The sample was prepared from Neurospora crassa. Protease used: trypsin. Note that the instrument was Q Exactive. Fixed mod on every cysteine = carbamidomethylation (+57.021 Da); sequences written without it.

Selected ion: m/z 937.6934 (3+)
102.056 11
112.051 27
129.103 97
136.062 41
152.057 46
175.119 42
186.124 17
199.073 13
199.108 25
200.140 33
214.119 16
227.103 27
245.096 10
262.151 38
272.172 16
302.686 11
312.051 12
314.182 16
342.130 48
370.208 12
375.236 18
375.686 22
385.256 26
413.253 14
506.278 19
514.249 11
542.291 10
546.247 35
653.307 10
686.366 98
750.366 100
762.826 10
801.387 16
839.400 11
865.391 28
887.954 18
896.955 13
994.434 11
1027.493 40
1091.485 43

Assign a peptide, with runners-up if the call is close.
AKNVEEDNES[+79.9663]DLS[+79.9663]EPEDPM[+15.9949]MLSR (confidence 90%); alternatively AKNVEEDNES[+79.9663]DLS[+79.9663]EPEDPMM[+15.9949]LSR (confidence 5%)

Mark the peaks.
102.06 → E immonium
175.12 → y1+
200.14 → b2+
262.15 → y2+
314.18 → b3+
342.13 → int. PED
375.24 → y3+
375.69 → y6++
385.26 → a4+
413.25 → b4+
506.28 → y4+
514.25 → y9-CH4SO++
542.29 → b5+
546.25 → y9++
653.31 → y5+
686.37 → y6-CH4SO+
750.37 → y6+
865.39 → y7+
994.43 → y8+
1027.49 → y9-CH4SO+
1091.49 → y9+